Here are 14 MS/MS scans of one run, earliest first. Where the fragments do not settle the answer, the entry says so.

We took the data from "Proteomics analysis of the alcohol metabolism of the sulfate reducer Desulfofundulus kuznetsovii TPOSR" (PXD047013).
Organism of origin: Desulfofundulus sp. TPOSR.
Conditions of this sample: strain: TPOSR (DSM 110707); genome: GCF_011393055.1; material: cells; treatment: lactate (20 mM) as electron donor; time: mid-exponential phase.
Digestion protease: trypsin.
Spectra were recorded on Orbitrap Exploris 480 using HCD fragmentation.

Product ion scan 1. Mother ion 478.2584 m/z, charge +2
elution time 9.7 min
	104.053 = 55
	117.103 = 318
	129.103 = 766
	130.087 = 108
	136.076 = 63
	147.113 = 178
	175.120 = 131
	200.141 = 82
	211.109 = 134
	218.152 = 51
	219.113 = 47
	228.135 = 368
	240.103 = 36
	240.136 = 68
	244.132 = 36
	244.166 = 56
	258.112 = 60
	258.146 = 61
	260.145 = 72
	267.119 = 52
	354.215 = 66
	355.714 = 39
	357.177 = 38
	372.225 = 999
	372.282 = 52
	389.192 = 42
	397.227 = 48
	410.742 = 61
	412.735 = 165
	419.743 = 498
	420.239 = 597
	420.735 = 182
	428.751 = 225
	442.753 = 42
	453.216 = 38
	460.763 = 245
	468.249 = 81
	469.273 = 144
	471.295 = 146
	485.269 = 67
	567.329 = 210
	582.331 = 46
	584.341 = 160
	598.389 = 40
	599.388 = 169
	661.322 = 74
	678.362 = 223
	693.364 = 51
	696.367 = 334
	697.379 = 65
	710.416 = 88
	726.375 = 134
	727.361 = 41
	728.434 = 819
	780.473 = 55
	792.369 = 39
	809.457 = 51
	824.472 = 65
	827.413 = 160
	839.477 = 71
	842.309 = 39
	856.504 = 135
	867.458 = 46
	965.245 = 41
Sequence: MKEGIH[+15.9949]PK
Conf.: moderate, 75%
Precursor neutral mass: 954.502 Da
Peaks accounted for: 104.053 = imm(M); 129.103 = y1-18; 130.087 = y1-17; 147.113 = y1; 244.166 = y2; 260.145 = b2; 389.192 = b3; 397.227 = y3; 412.735 = y7(2+); 567.329 = y5; 678.362 = y6-18; 696.367 = y6; 792.369 = b7-17; 824.472 = y7

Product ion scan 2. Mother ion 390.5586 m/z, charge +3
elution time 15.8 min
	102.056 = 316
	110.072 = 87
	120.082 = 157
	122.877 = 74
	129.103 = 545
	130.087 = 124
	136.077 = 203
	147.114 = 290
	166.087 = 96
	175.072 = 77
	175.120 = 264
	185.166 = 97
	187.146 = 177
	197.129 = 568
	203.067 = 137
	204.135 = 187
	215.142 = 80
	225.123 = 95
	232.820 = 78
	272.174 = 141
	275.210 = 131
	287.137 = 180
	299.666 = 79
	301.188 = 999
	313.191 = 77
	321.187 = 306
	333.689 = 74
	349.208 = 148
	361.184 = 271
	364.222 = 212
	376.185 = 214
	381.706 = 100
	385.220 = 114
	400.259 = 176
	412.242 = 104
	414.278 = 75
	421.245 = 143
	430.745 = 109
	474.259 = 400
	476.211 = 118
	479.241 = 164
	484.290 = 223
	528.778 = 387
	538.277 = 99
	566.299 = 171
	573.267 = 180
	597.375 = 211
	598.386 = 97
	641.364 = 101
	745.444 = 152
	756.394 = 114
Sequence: KSALES[-18.0106]ASLPGK
Conf.: moderate, 65%
Other candidates: KSALESAS[-18.0106]LPGK, very weak, 15%; KSALE[-18.0106]SASLPGK, very weak, 10%
The fragments leave the site open.
Precursor neutral mass: 1168.654 Da
Peaks accounted for under the best match: 102.056 = imm(E); 129.103 = y1-18; 130.087 = y1-17; 147.114 = y1; 204.135 = y2; 299.666 = b6(2+); 301.188 = y3; 321.187 = y7(2+); 400.259 = b4; 414.278 = y4; 641.364 = y7; 756.394 = b8

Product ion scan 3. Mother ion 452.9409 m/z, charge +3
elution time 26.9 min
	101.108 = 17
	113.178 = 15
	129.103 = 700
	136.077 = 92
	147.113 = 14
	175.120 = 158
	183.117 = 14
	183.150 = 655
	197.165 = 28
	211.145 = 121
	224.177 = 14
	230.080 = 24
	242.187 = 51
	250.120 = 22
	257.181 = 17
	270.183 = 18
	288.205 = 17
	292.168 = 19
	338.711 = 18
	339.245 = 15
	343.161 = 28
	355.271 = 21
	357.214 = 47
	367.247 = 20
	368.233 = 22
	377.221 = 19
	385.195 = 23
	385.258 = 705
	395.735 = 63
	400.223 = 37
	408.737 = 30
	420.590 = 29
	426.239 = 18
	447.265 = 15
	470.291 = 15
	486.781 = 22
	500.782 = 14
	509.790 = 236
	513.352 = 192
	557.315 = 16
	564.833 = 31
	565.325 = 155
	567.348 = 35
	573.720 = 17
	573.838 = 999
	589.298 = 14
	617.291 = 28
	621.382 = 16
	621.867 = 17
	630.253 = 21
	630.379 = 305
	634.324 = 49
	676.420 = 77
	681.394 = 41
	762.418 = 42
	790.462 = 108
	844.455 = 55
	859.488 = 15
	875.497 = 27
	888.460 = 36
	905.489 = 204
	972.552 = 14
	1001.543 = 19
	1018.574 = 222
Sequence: PIKLDNYKPLR
Conf.: very strong, 99%
Modifications: none | Chemical formula: C63H105N17O16 | Theoretical neutral mass: 1355.7925 Da | Precursor neutral mass: 1355.801 Da
Peaks accounted for: 101.108 = imm(K); 136.077 = imm(Y); 175.120 = y1; 183.150 = a2; 211.145 = b2; 230.080 = internal-DN; 242.187 = internal-IK; 257.181 = y4(2+); 288.205 = y2; 292.168 = internal-YK; 338.711 = y5(2+); 339.245 = b3; 343.161 = internal-LDN; 355.271 = internal-IKL; 357.214 = internal-KLD; 367.247 = y3-18; 368.233 = y3-17; 385.258 = y3; 395.735 = y6(2+); 420.590 = y10(3+); 447.265 = precursor-17(3+); 486.781 = b8(2+); 500.782 = y8-18(2+); 509.790 = y8(2+); 513.352 = y4; 564.833 = y9-18(2+); 565.325 = y9-17(2+); 567.348 = b5; 573.838 = y9(2+); 621.867 = y10-17(2+); 630.379 = y10(2+); 676.420 = y5; 681.394 = b6; 790.462 = y6; 844.455 = b7; 888.460 = y7-17; 905.489 = y7; 972.552 = b8; 1001.543 = y8-17; 1018.574 = y8

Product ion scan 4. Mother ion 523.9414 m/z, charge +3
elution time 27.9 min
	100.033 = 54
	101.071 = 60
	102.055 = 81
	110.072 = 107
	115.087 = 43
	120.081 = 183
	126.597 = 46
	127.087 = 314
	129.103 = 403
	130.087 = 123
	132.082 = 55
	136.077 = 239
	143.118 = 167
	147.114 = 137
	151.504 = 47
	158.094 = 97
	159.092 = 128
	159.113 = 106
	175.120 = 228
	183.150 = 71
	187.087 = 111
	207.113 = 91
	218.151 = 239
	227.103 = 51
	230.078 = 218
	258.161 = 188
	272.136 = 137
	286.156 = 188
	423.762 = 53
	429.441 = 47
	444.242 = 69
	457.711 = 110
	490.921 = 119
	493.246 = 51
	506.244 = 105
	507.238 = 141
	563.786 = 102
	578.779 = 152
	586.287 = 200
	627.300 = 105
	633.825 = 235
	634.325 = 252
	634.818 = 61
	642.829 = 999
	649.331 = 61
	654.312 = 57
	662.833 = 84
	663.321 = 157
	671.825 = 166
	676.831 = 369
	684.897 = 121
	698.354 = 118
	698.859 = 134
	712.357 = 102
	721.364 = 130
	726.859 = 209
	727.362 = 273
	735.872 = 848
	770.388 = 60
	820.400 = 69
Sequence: VWIYKGEVLPEAK and a calcium ion in place of two protons (+37.947 Da), position not fixed by the fragments
Conf.: strong, 90%
Precursor neutral mass: 1568.802 Da
Peaks accounted for: 102.055 = imm(E); 129.103 = y1-18; 130.087 = y1-17; 136.077 = imm(Y); 147.114 = y1; 159.092 = imm(W); 218.151 = y2; 227.103 = internal-PE; 258.161 = a2; 286.156 = b2; 444.242 = y4; 457.711 = b7(2+); 507.238 = b8(2+); 563.786 = b9(2+); 586.287 = y10(2+); 633.825 = y11-18(2+); 634.325 = y11-17(2+); 642.829 = y11(2+); 676.831 = b11(2+); 712.357 = b12(2+); 726.859 = y12-18(2+); 727.362 = y12-17(2+); 735.872 = y12(2+)

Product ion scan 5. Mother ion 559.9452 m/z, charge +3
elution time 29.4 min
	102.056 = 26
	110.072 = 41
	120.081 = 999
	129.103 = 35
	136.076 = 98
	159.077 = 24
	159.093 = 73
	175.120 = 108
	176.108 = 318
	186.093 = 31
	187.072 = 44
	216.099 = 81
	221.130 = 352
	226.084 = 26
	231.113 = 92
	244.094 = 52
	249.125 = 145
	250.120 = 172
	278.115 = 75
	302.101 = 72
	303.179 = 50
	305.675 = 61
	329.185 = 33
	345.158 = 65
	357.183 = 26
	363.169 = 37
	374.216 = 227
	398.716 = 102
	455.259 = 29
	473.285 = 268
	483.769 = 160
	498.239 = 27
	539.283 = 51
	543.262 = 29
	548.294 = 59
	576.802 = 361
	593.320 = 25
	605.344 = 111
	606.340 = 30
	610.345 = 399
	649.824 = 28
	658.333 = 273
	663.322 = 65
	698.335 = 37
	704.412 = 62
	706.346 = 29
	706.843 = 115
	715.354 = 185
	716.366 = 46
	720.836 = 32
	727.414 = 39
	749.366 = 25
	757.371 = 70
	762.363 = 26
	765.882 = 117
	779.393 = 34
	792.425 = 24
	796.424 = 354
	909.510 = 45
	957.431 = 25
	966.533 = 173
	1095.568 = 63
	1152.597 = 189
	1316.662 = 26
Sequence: FTNYGEGLWHVAQR
Conf.: very strong, 99%
Modifications: none | Chemical formula: C77H108N22O21 | Theoretical neutral mass: 1676.8059 Da | Precursor neutral mass: 1676.814 Da
Peaks accounted for: 102.056 = imm(E); 110.072 = imm(H); 120.081 = imm(F); 136.076 = imm(Y); 159.077 = internal-GE-28; 159.093 = imm(W); 175.120 = y1; 187.072 = internal-GE; 216.099 = internal-TN; 221.130 = a2; 226.084 = internal-GEG-18; 231.113 = b2-18; 244.094 = internal-GEG; 249.125 = b2; 250.120 = internal-NY-28; 278.115 = internal-NY; 303.179 = y2; 305.675 = y5(2+); 345.158 = b3-18; 363.169 = b3; 374.216 = y3; 398.716 = y6(2+); 455.259 = y7(2+); 473.285 = y4; 483.769 = y8(2+); 539.283 = y9-18(2+); 548.294 = y9(2+); 576.802 = y10(2+); 593.320 = y5-17; 610.345 = y5; 649.824 = y11-17(2+); 658.333 = y11(2+); 706.346 = y12-18(2+); 706.843 = y12-17(2+); 715.354 = y12(2+); 757.371 = y13-17(2+); 765.882 = y13(2+); 779.393 = y6-17; 796.424 = y6; 909.510 = y7; 966.533 = y8; 1095.568 = y9; 1152.597 = y10

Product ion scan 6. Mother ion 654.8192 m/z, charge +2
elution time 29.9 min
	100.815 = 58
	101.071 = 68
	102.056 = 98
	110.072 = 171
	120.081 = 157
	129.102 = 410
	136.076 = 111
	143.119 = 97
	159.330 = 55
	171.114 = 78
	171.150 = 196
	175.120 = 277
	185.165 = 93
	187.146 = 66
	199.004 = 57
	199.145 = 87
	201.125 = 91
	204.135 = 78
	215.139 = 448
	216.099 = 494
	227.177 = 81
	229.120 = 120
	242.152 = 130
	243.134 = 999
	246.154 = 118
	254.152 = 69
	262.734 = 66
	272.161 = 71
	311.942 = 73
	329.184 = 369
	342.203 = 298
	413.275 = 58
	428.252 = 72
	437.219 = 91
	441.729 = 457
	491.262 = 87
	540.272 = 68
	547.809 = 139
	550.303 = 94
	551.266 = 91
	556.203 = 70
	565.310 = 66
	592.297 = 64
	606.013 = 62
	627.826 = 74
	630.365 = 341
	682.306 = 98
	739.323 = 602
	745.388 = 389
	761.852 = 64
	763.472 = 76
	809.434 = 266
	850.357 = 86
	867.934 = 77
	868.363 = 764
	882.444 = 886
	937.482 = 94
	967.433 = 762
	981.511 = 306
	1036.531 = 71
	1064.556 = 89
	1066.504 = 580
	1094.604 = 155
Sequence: LEVVEGMNFDR
Conf.: very strong, 99%
Modifications: none | Chemical formula: C56H89N15O19S | Theoretical neutral mass: 1307.6180 Da | Precursor neutral mass: 1307.624 Da
Peaks accounted for: 102.056 = imm(E); 120.081 = imm(F); 171.150 = internal-VV-28; 175.120 = y1; 199.145 = internal-VV; 201.125 = internal-EV-28; 215.139 = a2; 229.120 = internal-EV; 243.134 = b2; 342.203 = b3; 437.219 = y3; 551.266 = y4; 682.306 = y5; 739.323 = y6; 850.357 = y7-18; 868.363 = y7; 967.433 = y8; 1066.504 = y9

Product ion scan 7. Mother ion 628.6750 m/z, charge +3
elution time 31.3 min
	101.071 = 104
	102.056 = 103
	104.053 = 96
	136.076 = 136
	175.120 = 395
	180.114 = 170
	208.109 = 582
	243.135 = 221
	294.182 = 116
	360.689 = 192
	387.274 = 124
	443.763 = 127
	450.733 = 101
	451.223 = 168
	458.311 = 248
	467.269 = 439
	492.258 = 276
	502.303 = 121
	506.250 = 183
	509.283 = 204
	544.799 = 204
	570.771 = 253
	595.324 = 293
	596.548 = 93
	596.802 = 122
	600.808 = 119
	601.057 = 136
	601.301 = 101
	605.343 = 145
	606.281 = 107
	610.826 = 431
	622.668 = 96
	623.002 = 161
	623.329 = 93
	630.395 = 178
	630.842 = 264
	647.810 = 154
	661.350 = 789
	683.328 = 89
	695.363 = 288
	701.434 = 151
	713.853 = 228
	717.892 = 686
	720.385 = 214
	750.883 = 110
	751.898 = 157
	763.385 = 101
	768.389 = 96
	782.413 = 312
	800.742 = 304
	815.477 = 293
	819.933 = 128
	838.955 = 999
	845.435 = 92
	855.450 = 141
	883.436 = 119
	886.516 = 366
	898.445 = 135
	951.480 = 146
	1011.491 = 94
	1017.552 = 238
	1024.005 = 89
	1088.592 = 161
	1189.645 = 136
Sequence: none found
Precursor neutral mass: 1883.003 Da

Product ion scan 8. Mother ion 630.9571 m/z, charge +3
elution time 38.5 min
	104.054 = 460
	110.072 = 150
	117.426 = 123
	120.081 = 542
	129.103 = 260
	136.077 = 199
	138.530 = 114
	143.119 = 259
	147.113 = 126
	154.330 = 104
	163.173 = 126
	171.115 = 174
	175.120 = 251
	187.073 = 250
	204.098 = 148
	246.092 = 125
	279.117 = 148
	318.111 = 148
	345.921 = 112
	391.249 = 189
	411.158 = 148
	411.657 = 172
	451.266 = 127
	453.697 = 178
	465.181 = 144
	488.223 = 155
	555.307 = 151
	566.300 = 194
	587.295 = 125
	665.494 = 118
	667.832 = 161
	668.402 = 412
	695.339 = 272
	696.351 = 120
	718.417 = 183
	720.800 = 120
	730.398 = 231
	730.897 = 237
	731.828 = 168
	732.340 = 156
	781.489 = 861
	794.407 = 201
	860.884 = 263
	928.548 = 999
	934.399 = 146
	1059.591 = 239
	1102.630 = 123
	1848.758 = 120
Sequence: GLEEPQELYVEDYLR and a calcium ion in place of two protons (+37.947 Da), position not fixed by the fragments
Conf.: strong, 90%
Precursor neutral mass: 1889.849 Da
Peaks accounted for: 136.077 = imm(Y); 143.119 = a2; 171.115 = b2; 175.120 = y1; 451.266 = y3; 566.300 = y4; 695.339 = y5; 731.828 = y11(2+); 794.407 = y6; 860.884 = y13(2+); 934.399 = b8

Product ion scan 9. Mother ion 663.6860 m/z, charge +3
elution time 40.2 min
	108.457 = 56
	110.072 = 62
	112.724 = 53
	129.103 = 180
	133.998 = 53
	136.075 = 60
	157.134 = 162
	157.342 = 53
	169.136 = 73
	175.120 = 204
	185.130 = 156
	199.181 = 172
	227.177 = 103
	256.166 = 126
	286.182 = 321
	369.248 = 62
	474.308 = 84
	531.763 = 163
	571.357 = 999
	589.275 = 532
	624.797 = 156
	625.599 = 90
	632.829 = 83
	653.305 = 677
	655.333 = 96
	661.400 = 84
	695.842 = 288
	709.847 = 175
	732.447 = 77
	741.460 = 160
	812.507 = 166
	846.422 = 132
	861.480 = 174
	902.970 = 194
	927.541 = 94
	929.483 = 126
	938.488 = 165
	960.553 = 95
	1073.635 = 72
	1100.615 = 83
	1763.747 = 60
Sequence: IALALQDGLEDAGIPVTVR plus a calcium ion in place of two protons (+37.947 Da), site not determined
Conf.: strong, 90%
Precursor neutral mass: 1988.036 Da
Peaks accounted for: 157.134 = a2; 175.120 = y1; 185.130 = b2; 256.166 = internal-ALA; 286.182 = y5(2+); 369.248 = b4; 474.308 = y4; 571.357 = y5; 741.460 = y7; 812.507 = y8; 846.422 = y16(2+); 902.970 = y17(2+); 927.541 = y9; 929.483 = y18-18(2+); 938.488 = y18(2+)

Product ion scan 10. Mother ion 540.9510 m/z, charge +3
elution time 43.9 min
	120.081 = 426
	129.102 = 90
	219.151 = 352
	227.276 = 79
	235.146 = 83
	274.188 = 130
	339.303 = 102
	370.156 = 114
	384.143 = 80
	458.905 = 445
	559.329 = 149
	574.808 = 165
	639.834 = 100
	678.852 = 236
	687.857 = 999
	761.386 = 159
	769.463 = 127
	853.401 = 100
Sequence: VFPEVEIPLVGEVR with a calcium ion in place of two protons (+37.947 Da); the site is not settled
Conf.: weak, 40%
Precursor neutral mass: 1619.831 Da
Peaks accounted for: 120.081 = imm(F); 219.151 = a2; 274.188 = y2; 458.905 = y12(3+); 559.329 = y5; 574.808 = y10(2+); 678.852 = y12-18(2+); 687.857 = y12(2+); 761.386 = y13(2+); 769.463 = y7

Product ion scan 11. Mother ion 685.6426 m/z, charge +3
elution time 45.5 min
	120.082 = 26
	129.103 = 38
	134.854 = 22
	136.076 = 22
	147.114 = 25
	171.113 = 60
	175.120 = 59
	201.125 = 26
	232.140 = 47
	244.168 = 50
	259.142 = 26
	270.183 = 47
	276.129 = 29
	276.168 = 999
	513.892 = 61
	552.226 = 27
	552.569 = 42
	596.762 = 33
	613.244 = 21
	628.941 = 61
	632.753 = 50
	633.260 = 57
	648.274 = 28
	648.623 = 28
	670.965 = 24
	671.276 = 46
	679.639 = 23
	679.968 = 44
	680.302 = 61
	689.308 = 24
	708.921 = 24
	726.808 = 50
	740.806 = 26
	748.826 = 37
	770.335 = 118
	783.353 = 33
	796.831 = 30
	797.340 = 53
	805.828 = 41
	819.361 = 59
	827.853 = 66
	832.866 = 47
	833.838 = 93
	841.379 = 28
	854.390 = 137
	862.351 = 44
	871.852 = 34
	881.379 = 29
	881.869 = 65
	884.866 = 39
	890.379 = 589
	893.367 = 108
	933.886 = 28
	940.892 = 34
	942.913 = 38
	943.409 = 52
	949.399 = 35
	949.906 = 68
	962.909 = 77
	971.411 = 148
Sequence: LGVMDYYNMQNLLADTR with a calcium ion in place of two protons (+37.947 Da); the site is not settled
Conf.: very weak, 35%
Precursor neutral mass: 2053.906 Da
Peaks accounted for: 136.076 = imm(Y); 171.113 = b2; 175.120 = y1; 259.142 = y2-17; 270.183 = b3; 276.168 = y2; 628.941 = y15(3+); 679.639 = precursor-18(3+); 679.968 = precursor-17(3+); 680.302 = precursor-17(3+) iso1; 827.853 = y13(2+); 884.866 = y14-17(2+); 893.367 = y14(2+); 933.886 = y15-18(2+); 942.913 = y15(2+); 943.409 = y15(2+) iso1; 962.909 = y16-17(2+); 971.411 = y16(2+)

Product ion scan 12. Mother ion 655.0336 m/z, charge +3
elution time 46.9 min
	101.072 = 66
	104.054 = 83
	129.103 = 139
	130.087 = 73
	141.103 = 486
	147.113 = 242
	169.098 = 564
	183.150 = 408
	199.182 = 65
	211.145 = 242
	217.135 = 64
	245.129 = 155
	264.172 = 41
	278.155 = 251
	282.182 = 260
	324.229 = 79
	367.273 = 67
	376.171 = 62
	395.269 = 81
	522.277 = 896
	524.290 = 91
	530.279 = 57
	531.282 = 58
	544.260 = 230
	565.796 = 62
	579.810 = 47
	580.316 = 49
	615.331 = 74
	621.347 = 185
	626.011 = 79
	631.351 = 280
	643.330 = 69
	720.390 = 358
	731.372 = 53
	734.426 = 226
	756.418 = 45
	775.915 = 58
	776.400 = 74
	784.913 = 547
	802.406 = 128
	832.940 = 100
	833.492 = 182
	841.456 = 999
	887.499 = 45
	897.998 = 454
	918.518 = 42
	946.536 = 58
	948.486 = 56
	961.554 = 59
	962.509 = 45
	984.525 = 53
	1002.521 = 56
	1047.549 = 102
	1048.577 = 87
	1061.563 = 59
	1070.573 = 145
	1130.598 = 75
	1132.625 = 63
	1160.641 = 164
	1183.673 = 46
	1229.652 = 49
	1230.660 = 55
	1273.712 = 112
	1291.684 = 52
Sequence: unassigned
Precursor neutral mass: 1962.079 Da

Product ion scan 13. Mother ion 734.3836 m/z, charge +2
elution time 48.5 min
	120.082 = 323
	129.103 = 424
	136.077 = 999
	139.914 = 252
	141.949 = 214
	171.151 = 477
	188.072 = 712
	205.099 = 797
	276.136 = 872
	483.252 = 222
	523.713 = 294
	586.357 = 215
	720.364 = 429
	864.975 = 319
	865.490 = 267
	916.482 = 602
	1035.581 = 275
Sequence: LVSGYEAPVYIAW
Conf.: strong, 90%
Modifications: none | Chemical formula: C72H102N14O19 | Theoretical neutral mass: 1466.7446 Da | Precursor neutral mass: 1466.753 Da
Peaks accounted for: 136.077 = imm(Y); 205.099 = y1; 276.136 = y2; 720.364 = b7; 916.482 = b9

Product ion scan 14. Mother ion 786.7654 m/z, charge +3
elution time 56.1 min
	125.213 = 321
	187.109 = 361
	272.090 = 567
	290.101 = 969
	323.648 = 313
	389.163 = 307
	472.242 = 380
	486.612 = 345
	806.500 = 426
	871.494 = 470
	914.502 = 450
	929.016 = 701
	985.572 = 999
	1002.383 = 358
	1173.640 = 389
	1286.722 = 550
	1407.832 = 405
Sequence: SSDVLDTALAVLMKEAGQQILR
Conf.: strong, 90%
Modifications: none | Chemical formula: C101H176N28O34S | Theoretical neutral mass: 2357.2624 Da | Precursor neutral mass: 2357.274 Da
Peaks accounted for: 272.090 = b3-18; 290.101 = b3; 389.163 = b4; 871.494 = y16(2+); 914.502 = y8; 929.016 = y17(2+); 985.572 = y18(2+); 1173.640 = y10; 1286.722 = y11